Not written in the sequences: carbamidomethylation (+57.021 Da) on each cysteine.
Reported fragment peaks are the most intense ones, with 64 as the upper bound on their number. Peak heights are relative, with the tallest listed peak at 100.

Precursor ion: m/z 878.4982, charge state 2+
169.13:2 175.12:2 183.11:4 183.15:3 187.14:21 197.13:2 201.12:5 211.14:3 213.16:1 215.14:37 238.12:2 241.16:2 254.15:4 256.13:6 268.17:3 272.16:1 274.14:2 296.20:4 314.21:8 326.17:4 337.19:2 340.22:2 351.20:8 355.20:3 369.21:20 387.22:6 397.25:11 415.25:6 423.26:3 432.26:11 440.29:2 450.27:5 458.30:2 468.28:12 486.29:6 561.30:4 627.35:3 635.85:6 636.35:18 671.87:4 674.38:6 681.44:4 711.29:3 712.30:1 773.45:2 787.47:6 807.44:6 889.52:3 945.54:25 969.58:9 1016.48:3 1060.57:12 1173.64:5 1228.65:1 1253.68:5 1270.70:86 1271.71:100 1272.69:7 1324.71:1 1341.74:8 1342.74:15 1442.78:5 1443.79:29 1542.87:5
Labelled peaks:
ion	m/z
y1 +R	175.12
y4 +GVT	432.26
y5 +E	561.30
y6 +L	674.38
y7 +I	787.47
y9 +GT	945.54
y10 +D	1060.57
y11 +L	1173.64
y12 +P	1270.70
y12(2+)	635.85
y13 +A	1341.74
y14 +T	1442.78
b2 +TL	215.14
b3 +V	314.21
b4 +T	415.25
b5 +A	486.29
y12-NH3	1253.68
b2-H2O	197.13
b3-H2O	296.20
b4-H2O	397.25
b5-H2O	468.28
a2	187.14
a5	458.30
VT-H2O internal	183.11
PL-CO internal	183.15
VT internal	201.12
PL internal	211.14
LV internal	213.16
VTA-H2O internal	254.15
VTA internal	272.16
PLD internal	326.17
VTAP internal	369.21
y12+i	1271.71
Putative IDs:
* TLVTAPLDGTILEGVTR	99%
Formula: C77H134N20O26
Precursor mass error: +2.3 ppm
Bonds covered: 12 of 16

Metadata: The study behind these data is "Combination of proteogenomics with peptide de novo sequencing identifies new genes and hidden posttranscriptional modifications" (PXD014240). Material from Sordaria macrospora was analysed. Sample details: strain: R19027 (wild type); genotype: wild type; genome: PRJNA391581; material: mycelium; time: 7 days; medium: BMM liquid medium; method: trypsin digestion, pH 8. Protein cleavage by trypsin.